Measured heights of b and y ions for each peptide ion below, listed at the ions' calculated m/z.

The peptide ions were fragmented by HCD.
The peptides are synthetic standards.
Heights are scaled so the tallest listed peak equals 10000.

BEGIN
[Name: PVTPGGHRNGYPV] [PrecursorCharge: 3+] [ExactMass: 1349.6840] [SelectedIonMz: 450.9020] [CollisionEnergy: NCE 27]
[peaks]
mass=197.128, height=2773 "b2"
mass=215.139, height=10000 "y2"
mass=298.176, height=2634 "b3"
mass=478.738, height=363 "y9 2+"
mass=487.252, height=1639 "b10 2+"
mass=527.265, height=1930 "y10 2+"
mass=568.783, height=5825 "b11 2+"
mass=577.789, height=1531 "y11 2+"
mass=627.323, height=198 "y12 2+"
mass=705.368, height=359 "y6"
mass=956.470, height=145 "y9"
END

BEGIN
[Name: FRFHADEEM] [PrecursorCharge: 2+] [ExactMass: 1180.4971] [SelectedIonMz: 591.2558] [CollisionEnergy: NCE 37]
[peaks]
mass=150.058, height=2234 "y1"
mass=279.101, height=46 "y2"
mass=294.656, height=3003 "b4 2+"
mass=304.177, height=1068 "b2"
mass=330.174, height=1135 "b5 2+"
mass=387.688, height=10000 "b6 2+"
mass=451.245, height=530 "b3"
mass=452.209, height=2451 "b7 2+"
mass=516.730, height=532 "b8 2+"
mass=588.304, height=3647 "b4"
mass=659.341, height=978 "b5"
mass=731.266, height=51 "y6"
mass=774.368, height=3877 "b6"
mass=903.411, height=1324 "b7"
mass=1032.453, height=374 "b8"
END

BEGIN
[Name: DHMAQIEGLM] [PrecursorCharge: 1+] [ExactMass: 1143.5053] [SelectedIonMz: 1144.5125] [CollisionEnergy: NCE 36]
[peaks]
mass=150.058, height=225 "y1"
mass=253.093, height=10000 "b2"
mass=384.134, height=3171 "b3"
mass=455.171, height=1934 "b4"
mass=583.229, height=2544 "b5"
mass=696.313, height=982 "b6"
mass=825.356, height=330 "b7"
mass=882.377, height=2316 "b8"
mass=995.461, height=812 "b9"
END

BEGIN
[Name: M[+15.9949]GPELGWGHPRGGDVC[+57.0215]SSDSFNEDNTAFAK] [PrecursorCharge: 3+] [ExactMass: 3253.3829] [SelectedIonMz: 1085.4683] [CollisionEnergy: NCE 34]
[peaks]
mass=147.113, height=4209 "y1"
mass=205.064, height=2932 "b2"
mass=218.150, height=8408 "y2"
mass=302.117, height=1594 "b3"
mass=365.218, height=10000 "y3"
mass=431.159, height=5200 "b4"
mass=436.255, height=5205 "y4"
mass=544.244, height=2686 "b5"
mass=651.346, height=6880 "y6"
mass=766.373, height=3589 "y7"
mass=895.416, height=1553 "y8"
mass=905.393, height=1938 "b17 2+"
mass=981.425, height=4067 "b9"
mass=982.402, height=1978 "y18 2+"
mass=1009.458, height=4565 "y9"
mass=1137.490, height=6987 "y21 2+"
mass=1156.527, height=2267 "y10"
mass=1234.530, height=3169 "y23 2+"
mass=1243.559, height=3884 "y11"
mass=1327.570, height=2319 "y24 2+"
mass=1356.081, height=5391 "y25 2+"
mass=1412.623, height=3022 "y26 2+"
END

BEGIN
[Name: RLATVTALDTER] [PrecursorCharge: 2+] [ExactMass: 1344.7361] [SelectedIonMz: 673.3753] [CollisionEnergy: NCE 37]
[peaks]
mass=175.119, height=7393 "y1"
mass=270.192, height=283 "b2"
mass=304.162, height=609 "y2"
mass=321.700, height=185 "b6 2+"
mass=341.230, height=226 "b3"
mass=357.219, height=242 "b7 2+"
mass=405.209, height=10000 "y3"
mass=442.277, height=470 "b4"
mass=520.236, height=567 "y4"
mass=541.346, height=639 "b5"
mass=633.320, height=410 "y5"
mass=642.393, height=1058 "b6"
mass=704.357, height=936 "y6"
mass=713.430, height=2352 "b7"
mass=805.405, height=1765 "y7"
mass=826.515, height=1509 "b8"
mass=904.473, height=981 "y8"
mass=941.541, height=8394 "b9"
mass=1005.521, height=1254 "y9"
mass=1042.589, height=535 "b10"
mass=1076.558, height=2554 "y10"
mass=1171.632, height=1450 "b11"
mass=1189.642, height=2705 "y11"
END

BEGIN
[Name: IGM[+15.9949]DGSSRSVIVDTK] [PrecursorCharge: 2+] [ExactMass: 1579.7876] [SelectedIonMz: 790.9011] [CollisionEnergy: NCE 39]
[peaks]
mass=147.113, height=4568 "y1"
mass=171.113, height=1138 "b2"
mass=248.160, height=10000 "y2"
mass=363.187, height=2372 "y3"
mass=454.201, height=244 "b9 2+"
mass=462.256, height=1171 "y4"
mass=574.817, height=726 "y11 2+"
mass=734.359, height=216 "y14 2+"
mass=907.394, height=183 "b9"
mass=1006.462, height=870 "b10"
mass=1119.546, height=512 "b11"
mass=1148.627, height=258 "y11"
mass=1263.654, height=223 "y12"
mass=1333.642, height=720 "b13"
END

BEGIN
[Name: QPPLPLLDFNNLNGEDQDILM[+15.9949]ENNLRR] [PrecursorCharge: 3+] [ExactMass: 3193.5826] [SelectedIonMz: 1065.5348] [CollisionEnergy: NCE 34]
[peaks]
mass=175.119, height=5449 "y1"
mass=226.119, height=845 "b2"
mass=323.171, height=614 "b3"
mass=336.699, height=966 "y5 2+"
mass=401.220, height=800 "y6 2+"
mass=444.304, height=619 "y3"
mass=474.738, height=826 "y7 2+"
mass=531.280, height=732 "y8 2+"
mass=558.347, height=964 "y4"
mass=587.822, height=3274 "y9 2+"
mass=645.335, height=735 "y10 2+"
mass=672.390, height=1974 "y5"
mass=709.364, height=4580 "y11 2+"
mass=766.878, height=1262 "y12 2+"
mass=801.433, height=665 "y6"
mass=831.399, height=368 "y13 2+"
mass=859.910, height=2096 "y14 2+"
mass=916.931, height=2474 "y15 2+"
mass=973.473, height=1642 "y16 2+"
mass=1030.495, height=2080 "y17 2+"
mass=1087.516, height=2150 "y18 2+"
mass=1161.051, height=5693 "y19 2+"
mass=1174.636, height=2198 "y9"
mass=1218.564, height=4502 "y20 2+"
mass=1275.106, height=4602 "y21 2+"
mass=1331.648, height=1644 "y22 2+"
mass=1380.174, height=10000 "y23 2+"
mass=1417.722, height=1969 "y11"
mass=1485.243, height=5967 "y25 2+"
END

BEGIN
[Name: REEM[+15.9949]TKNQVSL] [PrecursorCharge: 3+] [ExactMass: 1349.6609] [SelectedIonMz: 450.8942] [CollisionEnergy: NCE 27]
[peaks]
mass=132.102, height=6216 "y1"
mass=219.134, height=10000 "y2"
mass=286.151, height=418 "b2"
mass=415.194, height=853 "b3"
mass=453.211, height=1567 "b7 2+"
mass=517.240, height=9463 "b8 2+"
mass=562.229, height=1407 "b4"
mass=566.774, height=4226 "b9 2+"
mass=610.290, height=1884 "b10 2+"
mass=663.277, height=1984 "b5"
mass=791.372, height=1425 "b6"
mass=905.415, height=319 "b7"
END

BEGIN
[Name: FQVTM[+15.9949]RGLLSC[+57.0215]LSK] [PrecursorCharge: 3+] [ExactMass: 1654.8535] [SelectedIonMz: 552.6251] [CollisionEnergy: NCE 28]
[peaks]
mass=147.113, height=264 "y1"
mass=234.145, height=452 "y2"
mass=276.134, height=3469 "b2"
mass=347.229, height=135 "y3"
mass=354.191, height=54 "y6 2+"
mass=375.203, height=299 "b3"
mass=390.197, height=39 "b6 2+"
mass=418.708, height=29 "b7 2+"
mass=475.250, height=84 "b8 2+"
mass=507.260, height=142 "y4"
mass=517.295, height=139 "y9 2+"
mass=531.792, height=59 "b9 2+"
mass=590.812, height=285 "y10 2+"
mass=594.292, height=501 "y5"
mass=641.336, height=3167 "y11 2+"
mass=655.323, height=49 "b11 2+"
mass=690.871, height=10000 "y12 2+"
mass=707.376, height=486 "y6"
mass=754.900, height=1548 "y13 2+"
mass=820.460, height=35 "y7"
mass=836.408, height=32 "b7"
mass=877.481, height=80 "y8"
mass=949.492, height=43 "b8"
mass=1149.609, height=33 "b10"
END

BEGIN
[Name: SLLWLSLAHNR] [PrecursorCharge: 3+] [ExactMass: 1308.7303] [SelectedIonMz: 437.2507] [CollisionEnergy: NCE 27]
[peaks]
mass=175.119, height=701 "y1"
mass=201.123, height=6509 "b2"
mass=213.614, height=250 "y3 2+"
mass=249.133, height=282 "y4 2+"
mass=289.162, height=795 "y2"
mass=305.675, height=603 "y5 2+"
mass=314.207, height=937 "b3"
mass=349.191, height=2135 "y6 2+"
mass=405.733, height=4314 "y7 2+"
mass=426.221, height=1820 "y3"
mass=497.258, height=3145 "y4"
mass=498.772, height=4365 "y8 2+"
mass=500.287, height=533 "b4"
mass=555.314, height=3726 "y9 2+"
mass=610.342, height=1969 "y5"
mass=697.374, height=10000 "y6"
mass=810.458, height=6499 "y7"
mass=996.537, height=335 "y8"
END

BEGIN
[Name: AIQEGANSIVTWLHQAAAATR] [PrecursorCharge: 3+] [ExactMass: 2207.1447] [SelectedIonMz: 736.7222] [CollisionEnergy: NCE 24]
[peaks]
mass=175.119, height=267 "y1"
mass=185.128, height=3254 "b2"
mass=276.167, height=171 "y2"
mass=313.187, height=4070 "b3"
mass=347.204, height=167 "y3"
mass=413.220, height=562 "y8 2+"
mass=418.241, height=364 "y4"
mass=442.230, height=1732 "b4"
mass=469.762, height=323 "y9 2+"
mass=489.278, height=343 "y5"
mass=499.251, height=438 "b5"
mass=560.315, height=490 "y6"
mass=562.802, height=830 "y10 2+"
mass=613.325, height=1947 "y11 2+"
mass=662.860, height=2913 "y12 2+"
mass=684.331, height=245 "b7"
mass=688.374, height=692 "y7"
mass=719.402, height=1694 "y13 2+"
mass=762.918, height=2419 "y14 2+"
mass=771.363, height=179 "b8"
mass=819.939, height=4043 "y15 2+"
mass=825.433, height=1564 "y8"
mass=855.458, height=2125 "y16 2+"
mass=883.968, height=10000 "y17 2+"
mass=938.517, height=563 "y9"
mass=948.490, height=8887 "y18 2+"
mass=983.516, height=206 "b10"
mass=1012.519, height=4209 "y19 2+"
mass=1124.596, height=312 "y10"
mass=1225.644, height=557 "y11"
mass=1324.712, height=399 "y12"
END

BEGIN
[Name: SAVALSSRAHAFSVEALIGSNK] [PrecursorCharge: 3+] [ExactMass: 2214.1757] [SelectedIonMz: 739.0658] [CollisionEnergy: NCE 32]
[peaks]
mass=131.081, height=3210 "y2 2+"
mass=147.113, height=5933 "y1"
mass=159.076, height=4138 "b2"
mass=258.145, height=5581 "b3"
mass=261.156, height=3049 "y2"
mass=329.182, height=3389 "b4"
mass=405.209, height=6934 "y4"
mass=490.767, height=2964 "b10 2+"
mass=518.293, height=3125 "y5"
mass=526.286, height=3660 "b11 2+"
mass=599.820, height=2971 "b12 2+"
mass=757.392, height=2583 "b15 2+"
mass=792.910, height=3064 "b16 2+"
mass=831.457, height=4370 "y8"
mass=843.468, height=2159 "b9"
mass=843.950, height=1910 "y16 2+"
mass=887.466, height=6108 "y17 2+"
mass=930.525, height=1952 "y9"
mass=944.008, height=6641 "y18 2+"
mass=979.526, height=10000 "y19 2+"
mass=1017.557, height=2365 "y10"
END

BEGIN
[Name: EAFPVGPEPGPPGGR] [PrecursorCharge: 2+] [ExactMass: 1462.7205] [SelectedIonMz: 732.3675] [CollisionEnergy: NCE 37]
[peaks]
mass=175.119, height=378 "y1"
mass=201.087, height=2352 "b2"
mass=232.140, height=59 "y2"
mass=289.162, height=159 "y3"
mass=319.174, height=1076 "y7 2+"
mass=348.155, height=391 "b3"
mass=386.215, height=588 "y4"
mass=432.222, height=211 "y9 2+"
mass=445.208, height=162 "b4"
mass=460.733, height=376 "y10 2+"
mass=483.267, height=1016 "y5"
mass=510.267, height=143 "y11 2+"
mass=540.289, height=713 "y6"
mass=558.793, height=1220 "y12 2+"
mass=632.328, height=218 "y13 2+"
mass=637.342, height=10000 "y7"
mass=766.384, height=457 "y8"
mass=863.437, height=2983 "y9"
mass=920.458, height=7266 "y10"
mass=1019.527, height=1731 "y11"
mass=1116.580, height=3613 "y12"
mass=1263.648, height=129 "y13"
END